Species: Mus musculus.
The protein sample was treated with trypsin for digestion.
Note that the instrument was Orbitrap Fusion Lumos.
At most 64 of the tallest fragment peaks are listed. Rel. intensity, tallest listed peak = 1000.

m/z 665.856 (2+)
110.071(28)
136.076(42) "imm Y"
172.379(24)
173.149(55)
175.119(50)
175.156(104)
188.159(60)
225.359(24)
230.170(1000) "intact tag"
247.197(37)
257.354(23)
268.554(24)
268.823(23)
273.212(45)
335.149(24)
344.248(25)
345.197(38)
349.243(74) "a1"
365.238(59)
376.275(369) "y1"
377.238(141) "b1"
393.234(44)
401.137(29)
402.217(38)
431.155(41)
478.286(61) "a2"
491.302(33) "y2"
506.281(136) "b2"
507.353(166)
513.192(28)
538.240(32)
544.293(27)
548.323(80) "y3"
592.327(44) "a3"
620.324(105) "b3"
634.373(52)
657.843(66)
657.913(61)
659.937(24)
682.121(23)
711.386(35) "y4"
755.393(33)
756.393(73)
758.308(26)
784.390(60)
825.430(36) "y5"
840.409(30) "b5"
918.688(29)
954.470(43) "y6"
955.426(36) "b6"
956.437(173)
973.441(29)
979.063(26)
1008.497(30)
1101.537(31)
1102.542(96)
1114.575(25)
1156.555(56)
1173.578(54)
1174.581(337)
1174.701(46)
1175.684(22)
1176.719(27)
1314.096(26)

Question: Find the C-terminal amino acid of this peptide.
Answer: K = lysine.

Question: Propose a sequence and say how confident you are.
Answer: (tmt)-FENYGDK(tmt)
How sure: confident, 99%

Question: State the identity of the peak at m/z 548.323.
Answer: The ion at m/z 548.323 is y3, corresponding to the last 3 residues (GDK), charge 1+.

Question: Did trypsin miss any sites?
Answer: No site was missed.

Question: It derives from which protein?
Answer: Heterogeneous nuclear ribonucleoprotein U-like protein 1 (Hnrnpul1, Q8VDM6), residues 317 to 323.

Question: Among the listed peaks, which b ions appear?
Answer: b1, b2, b3, b5 and b6.